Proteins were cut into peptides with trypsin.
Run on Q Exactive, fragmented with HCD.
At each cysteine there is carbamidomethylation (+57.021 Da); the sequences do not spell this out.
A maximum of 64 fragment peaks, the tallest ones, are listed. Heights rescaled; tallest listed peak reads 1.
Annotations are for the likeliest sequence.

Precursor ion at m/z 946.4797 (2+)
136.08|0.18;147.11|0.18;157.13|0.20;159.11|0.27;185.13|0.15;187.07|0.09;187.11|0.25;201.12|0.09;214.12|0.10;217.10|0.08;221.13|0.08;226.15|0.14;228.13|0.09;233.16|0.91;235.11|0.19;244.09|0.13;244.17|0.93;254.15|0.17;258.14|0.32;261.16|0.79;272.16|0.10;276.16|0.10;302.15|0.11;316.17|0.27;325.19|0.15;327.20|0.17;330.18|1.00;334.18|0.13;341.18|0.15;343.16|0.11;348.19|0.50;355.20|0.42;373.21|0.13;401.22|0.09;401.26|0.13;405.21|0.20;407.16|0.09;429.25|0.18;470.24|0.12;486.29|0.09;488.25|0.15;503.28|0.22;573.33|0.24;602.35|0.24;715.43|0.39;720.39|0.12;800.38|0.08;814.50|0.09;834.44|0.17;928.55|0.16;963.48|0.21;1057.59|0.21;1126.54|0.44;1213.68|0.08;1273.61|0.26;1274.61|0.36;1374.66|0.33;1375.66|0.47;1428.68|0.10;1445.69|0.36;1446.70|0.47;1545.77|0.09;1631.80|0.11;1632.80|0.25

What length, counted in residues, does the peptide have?
16 residues in total.

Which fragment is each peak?
  136.08 immonium Y
  147.11 y1
  159.11 int SV-CO
  187.11 int SV
  201.12 int SL
  217.10 int FS-H2O
  226.15 y2-H2O
  233.16 a2
  235.11 int FS
  244.09 int EN
  244.17 y2
  254.15 int VAT-H2O
  258.14 int SVA
  261.16 b2
  272.16 int VAT
  316.17 int FSV-H2O
  330.18 b3-H2O
  334.18 int FSV
  348.19 b3
  355.20 y3-H2O
  373.21 y3
  405.21 int FSVA
  407.16 int YEN
  429.25 b4-H2O
  486.29 y4
  573.33 y5
  720.39 y6
  834.44 y7
  963.48 y8
  1126.54 y9
  1273.61 y10
  1274.61 y10 iso1
  1374.66 y11
  1375.66 y11 iso1
  1445.69 y12
  1446.70 y12 iso1
  1631.80 y14

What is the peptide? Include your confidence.
* IFSVATFYENFSLEPK (99%)

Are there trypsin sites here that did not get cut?
Zero missed sites.

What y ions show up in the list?
y1, y2, y3, y4, y5, y6, y7, y8, y9, y10, y11, y12 and y14.